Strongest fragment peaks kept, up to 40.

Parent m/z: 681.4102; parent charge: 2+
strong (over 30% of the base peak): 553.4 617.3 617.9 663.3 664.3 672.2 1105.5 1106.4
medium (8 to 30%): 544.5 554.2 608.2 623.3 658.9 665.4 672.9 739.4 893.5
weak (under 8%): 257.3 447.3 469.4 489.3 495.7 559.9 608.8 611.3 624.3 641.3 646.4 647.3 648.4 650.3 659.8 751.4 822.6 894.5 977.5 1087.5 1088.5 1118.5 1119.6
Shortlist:
1) KKPDAAKPGPKPK (very strong)
PTMs: none
Calculated monoisotopic mass: 1360.8191 Da
Cleavages seen: 6 of 12
From protein: Hyaluronan/mRNA-binding protein domain-containing protein (BEMITA_LOCUS2887, A0A9P0EXT2)
Organism: Bemisia tabaci
Marked peaks:
257.3,b2+
544.5,y11-H2O++
553.4,y11++
608.2,b12++ or y12-H2O++
611.3,b6+
617.3,y12++
623.3,y6+
624.3,y6+ isotope
672.2,precursor-H2O++
739.4,b7+
751.4,y7+
822.6,y8+
893.5,y9+ or b9+
1087.5,y11-H2O+
1105.5,y11+
1106.4,y11+ isotope
1118.5,b11+
1119.6,b11+ isotope

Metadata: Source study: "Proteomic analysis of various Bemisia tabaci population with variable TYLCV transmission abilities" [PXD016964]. The sample material stems from Bemisia tabaci. Recorded for this sample: material: whole adult insects; medium: cotton seedlings. The peptides result from digestion with trypsin. Mass spectrometer used: LTQ Orbitrap Velos. Fragment tolerance: 0.5 m/z.